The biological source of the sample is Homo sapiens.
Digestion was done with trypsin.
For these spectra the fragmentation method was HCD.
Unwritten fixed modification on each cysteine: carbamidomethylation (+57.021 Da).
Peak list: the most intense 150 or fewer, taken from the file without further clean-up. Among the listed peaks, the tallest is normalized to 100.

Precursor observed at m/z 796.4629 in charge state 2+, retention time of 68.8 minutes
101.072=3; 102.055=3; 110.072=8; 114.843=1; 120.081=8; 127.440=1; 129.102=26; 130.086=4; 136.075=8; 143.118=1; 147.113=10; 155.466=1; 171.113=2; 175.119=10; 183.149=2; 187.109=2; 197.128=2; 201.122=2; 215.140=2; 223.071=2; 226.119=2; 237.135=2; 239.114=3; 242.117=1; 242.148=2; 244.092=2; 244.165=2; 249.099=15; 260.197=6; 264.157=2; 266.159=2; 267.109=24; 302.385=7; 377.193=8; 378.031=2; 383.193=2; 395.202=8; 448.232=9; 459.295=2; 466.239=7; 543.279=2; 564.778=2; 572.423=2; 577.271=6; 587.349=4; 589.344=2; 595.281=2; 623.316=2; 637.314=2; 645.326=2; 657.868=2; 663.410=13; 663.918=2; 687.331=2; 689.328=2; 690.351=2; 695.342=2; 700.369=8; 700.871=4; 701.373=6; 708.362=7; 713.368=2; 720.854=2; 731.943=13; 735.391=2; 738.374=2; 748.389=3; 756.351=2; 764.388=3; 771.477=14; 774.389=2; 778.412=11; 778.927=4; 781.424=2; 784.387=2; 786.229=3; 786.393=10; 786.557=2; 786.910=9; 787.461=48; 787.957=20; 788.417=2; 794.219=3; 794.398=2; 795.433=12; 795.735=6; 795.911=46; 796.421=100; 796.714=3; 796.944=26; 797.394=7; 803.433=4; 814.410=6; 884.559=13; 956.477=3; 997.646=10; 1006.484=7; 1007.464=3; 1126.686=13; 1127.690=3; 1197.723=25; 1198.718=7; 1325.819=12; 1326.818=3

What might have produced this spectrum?
- EHKAEILALQQALK - 99%

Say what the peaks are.
101.072 imm(Q)
102.055 a1
110.072 imm(H)
129.102 y1-H2O
130.086 y1-NH3
147.113 y1
239.114 a2
242.148 internal-LQ
249.099 b2-H2O
260.197 y2
266.159 internal-HK
267.109 b2
377.193 b3-H2O
395.202 b3
448.232 b4-H2O
459.295 y4
466.239 b4
577.271 b5-H2O
587.349 y5
595.281 b5
657.868 b12-H2O^2
663.410 y12^2
690.351 b6-H2O
708.362 b6
731.943 y13^2
771.477 y7
787.461 p-H2O^2
787.957 p-H2O^2+i
803.433 b7-H2O
884.559 y8
997.646 y9
1126.686 y10
1127.690 y10+i
1197.723 y11
1198.718 y11+i
1325.819 y12
1326.818 y12+i

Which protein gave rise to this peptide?
Citron Rho-interacting kinase (CIT, O14578), residues 1095 to 1108.

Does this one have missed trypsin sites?
Cleavage did not occur after K3; the total is 1.